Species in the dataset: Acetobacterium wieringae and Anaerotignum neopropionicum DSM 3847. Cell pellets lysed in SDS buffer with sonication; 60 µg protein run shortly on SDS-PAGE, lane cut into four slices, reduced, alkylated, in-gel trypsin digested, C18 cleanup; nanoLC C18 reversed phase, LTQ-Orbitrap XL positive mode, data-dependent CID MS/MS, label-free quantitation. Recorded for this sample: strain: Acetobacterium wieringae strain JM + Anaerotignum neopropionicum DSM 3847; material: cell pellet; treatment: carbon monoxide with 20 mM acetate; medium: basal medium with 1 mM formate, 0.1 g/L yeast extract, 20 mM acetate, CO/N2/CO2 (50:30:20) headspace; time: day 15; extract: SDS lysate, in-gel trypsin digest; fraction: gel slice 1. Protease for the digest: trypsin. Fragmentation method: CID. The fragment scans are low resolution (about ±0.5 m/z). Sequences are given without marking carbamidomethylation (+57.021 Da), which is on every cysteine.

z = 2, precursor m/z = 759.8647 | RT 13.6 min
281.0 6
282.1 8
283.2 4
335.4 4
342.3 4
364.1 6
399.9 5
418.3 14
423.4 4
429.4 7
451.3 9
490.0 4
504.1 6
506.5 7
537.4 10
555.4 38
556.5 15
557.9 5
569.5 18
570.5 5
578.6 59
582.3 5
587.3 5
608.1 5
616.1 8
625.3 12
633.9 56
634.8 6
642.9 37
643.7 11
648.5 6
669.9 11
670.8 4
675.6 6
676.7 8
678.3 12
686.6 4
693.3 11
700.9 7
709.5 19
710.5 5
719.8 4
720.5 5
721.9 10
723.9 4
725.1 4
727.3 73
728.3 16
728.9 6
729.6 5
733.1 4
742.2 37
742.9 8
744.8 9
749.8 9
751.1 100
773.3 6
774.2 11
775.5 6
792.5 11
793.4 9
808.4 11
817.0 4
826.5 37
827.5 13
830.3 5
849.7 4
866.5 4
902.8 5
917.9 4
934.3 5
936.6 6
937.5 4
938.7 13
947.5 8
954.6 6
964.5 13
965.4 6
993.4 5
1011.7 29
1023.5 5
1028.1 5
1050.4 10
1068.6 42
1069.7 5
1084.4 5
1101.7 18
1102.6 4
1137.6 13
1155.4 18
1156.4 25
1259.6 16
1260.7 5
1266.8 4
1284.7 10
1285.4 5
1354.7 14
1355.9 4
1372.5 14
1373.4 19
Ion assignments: 418.3 is y4, 555.4 is y5 +H, 727.3 is y7 +GD, 826.5 is y8 +V, 954.6 is y9 +Q, 1011.7 is y10 +G, 1068.6 is y11 +G, 578.6 is y12++ +S, 1284.7 is y13 +E, 642.9 is y13++, 451.3 is b4, 693.3 is b7 +GGQ, 792.5 is b8 +V, 964.5 is b10 +GD, 1101.7 is b11 +H, 1259.6 is b13 +GT, 1372.5 is b14 +I, 709.5 is y7-H2O, 808.4 is y8-H2O, 1137.6 is y12-H2O, 569.5 is y12-H2O++, 633.9 is y13-H2O++, 775.5 is b8-NH3, 947.5 is b10-NH3, 1084.4 is b11-NH3, 1354.7 is b14-H2O, 537.4 is a6 or y5-H2O, 751.1 is p-H2O++, 556.5 is y5 M+1, 728.3 is y7 M+1, 827.5 is y8 M+1, 965.4 is b10 M+1, 1069.7 is y11 M+1, 1102.6 is b11 M+1, 1260.7 is b13 M+1
Sequence: YAESGGQVGDHGTIK [almost certain]
Modifications: none | Chemical formula: C64H99N19O24 | Precursor mass error: +2.5 ppm | Explained intensity: 61% | Bonds covered: 11 of 14 | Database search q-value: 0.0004 | Organism: Anaerotignum neopropionicum | Precursor neutral mass: 1517.715 Da | Cleavage: one end was not made by the enzyme | Order not shown by the fragments: Y1-A2, G9-D10, G12-T13